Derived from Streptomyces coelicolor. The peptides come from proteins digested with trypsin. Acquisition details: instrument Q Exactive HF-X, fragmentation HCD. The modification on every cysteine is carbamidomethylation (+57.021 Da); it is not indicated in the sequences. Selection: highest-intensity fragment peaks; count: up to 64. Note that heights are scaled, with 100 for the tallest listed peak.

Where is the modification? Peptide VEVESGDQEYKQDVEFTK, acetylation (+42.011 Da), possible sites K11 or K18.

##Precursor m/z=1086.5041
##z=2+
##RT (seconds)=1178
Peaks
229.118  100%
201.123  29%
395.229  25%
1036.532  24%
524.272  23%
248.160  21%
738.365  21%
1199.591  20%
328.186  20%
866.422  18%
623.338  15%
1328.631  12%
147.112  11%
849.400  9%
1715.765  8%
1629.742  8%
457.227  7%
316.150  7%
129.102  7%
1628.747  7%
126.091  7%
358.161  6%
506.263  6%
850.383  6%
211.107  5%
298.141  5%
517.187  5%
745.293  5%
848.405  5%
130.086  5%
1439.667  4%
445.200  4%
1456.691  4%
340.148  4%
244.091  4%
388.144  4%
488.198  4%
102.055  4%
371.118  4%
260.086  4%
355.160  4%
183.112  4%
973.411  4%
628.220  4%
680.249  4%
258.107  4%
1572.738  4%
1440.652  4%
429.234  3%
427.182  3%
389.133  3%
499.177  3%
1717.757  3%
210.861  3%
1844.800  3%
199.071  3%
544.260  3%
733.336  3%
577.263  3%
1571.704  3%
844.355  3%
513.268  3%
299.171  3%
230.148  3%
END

y2+ at 248.160, y3+ at 395.229 and y4+ at 524.272 can be matched with the modification on K11, but not with it on K18. The modification is assigned to K11: VEVESGDQEYK[Acetyl]QDVEFTK.

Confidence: near certain, 99%
Explained peaks: 147.112: y1+, 248.160: y2+, 395.229: y3+, 524.272: y4+, 623.338: y5+, 738.365: y6+, 866.422: y7+, 1036.532: y8+, 1199.591: y9+, 1328.631: y10+, 1456.691: y11+, 1571.704: y12+, 1628.747: y13+, 1715.765: y14+, 1844.800: y15+, 229.118: b2+, 328.186: b3+, 457.227: b4+, 544.260: b5+, 973.411: b9+, 129.102: y1-H2O+, 130.086: y1-NH3+, 230.148: y2-H2O+, 506.263: y4-H2O+, 848.405: y7-H2O+, 849.400: y7-NH3+, 1439.667: y11-NH3+, 211.107: b2-H2O+, 201.123: a2+, 429.234: a4+, 244.091: internal-DQ, 258.107: internal-QE, 260.086: internal-SGD, 298.141: internal-VES-H2O, 299.171: internal-K[Acetyl]Q, 316.150: internal-VES, 340.148: internal-EVE-H2O, 358.161: internal-EVE, 388.144: internal-SGDQ, 513.268: internal-K[Acetyl]QDV, 577.263: internal-YK[Acetyl]QD, 102.055: imm(E), 126.091: imm(K(ac)-NH3), 1629.742: y13+ isotope